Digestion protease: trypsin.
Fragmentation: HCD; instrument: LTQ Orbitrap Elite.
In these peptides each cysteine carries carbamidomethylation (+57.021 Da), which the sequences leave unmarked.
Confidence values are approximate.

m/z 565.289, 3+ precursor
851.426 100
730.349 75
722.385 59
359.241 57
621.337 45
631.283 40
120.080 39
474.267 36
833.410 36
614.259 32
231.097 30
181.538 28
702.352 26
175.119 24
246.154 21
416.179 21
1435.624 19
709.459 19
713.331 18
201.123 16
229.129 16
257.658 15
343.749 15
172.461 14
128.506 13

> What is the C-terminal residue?
R (arginine).

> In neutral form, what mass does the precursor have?
The expression (m/z − 1.00728) × 3 evaluates to 1692.845 Da.

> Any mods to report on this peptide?
No, none to report.

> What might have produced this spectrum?
1) KWDSNVIETFDIAR (confident, 99%)

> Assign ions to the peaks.
175.12 [y1], 246.15 [y2], 359.24 [y3], 474.27 [y4], 621.34 [y5], 722.39 [y6], 851.43 [y7], 631.28 [b5], 730.35 [b6], 229.13 [y2-NH3], 833.41 [y7-H2O], 614.26 [b5-NH3], 713.33 [b6-NH3], 231.10 [internal ET], 416.18 [internal DSNV], 120.08 [immonium F]

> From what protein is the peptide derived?
START domain-containing protein 10 (Stard10, Q9JMD3), residues 94 to 107.